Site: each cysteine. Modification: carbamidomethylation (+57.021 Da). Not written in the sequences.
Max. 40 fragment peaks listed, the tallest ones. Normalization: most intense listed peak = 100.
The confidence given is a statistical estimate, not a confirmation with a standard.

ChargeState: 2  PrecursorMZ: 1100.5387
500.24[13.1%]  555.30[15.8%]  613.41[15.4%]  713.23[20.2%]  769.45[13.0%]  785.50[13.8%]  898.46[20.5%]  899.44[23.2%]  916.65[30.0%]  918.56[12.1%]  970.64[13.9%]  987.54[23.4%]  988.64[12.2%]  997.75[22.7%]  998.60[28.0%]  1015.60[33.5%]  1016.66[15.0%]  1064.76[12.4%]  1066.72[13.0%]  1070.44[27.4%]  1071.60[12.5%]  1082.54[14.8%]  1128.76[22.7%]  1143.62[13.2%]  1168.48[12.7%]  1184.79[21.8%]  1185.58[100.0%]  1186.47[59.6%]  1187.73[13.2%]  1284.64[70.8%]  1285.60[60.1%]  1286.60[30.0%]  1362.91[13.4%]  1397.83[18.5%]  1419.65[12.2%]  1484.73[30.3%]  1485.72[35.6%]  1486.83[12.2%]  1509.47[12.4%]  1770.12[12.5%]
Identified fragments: 555.30 = y4 | 713.23 = y6 +SA | 899.44 = y8 +AD | 1070.44 = y11 +GGG | 1185.58 = y12 +N(+0.98) | 1284.64 = y13 +V | 1397.83 = y14 +I | 1484.73 = y15 +S | 916.65 = b9 | 1015.60 = b10 +V | 1187.73 = b12 +N(+0.98)G | 1168.48 = y12-NH3 | 785.50 = b8-H2O | 898.46 = b9-H2O | 997.75 = b10-H2O | 998.60 = b10-NH3 | 987.54 = a10 | 1016.66 = b10 iso1 | 1071.60 = y11 iso1 | 1186.47 = y12 iso1 | 1285.60 = y13 iso1
Rank 1: VFAIGVESIVN(+0.98)GGGADSAFNM(+15.99)K
Probability: 0.85
Close rivals: anything else (0.15)
PTMs: deamidation on N11 and oxidation on M21
Formula: C96H150N24O33S
Precursor error: +5.0 ppm
Explained intensity: 68%
Bonds covered: 9 of 21
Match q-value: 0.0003
Measured neutral mass: 2199.063 Da

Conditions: The sample under study is from Cutibacterium granulosum DSM 20700. The digestion used trypsin. The mass spectrometer used was Orbitrap Fusion Lumos, with CID as the fragmentation method. Expect fragment mass errors of up to 0.5 m/z.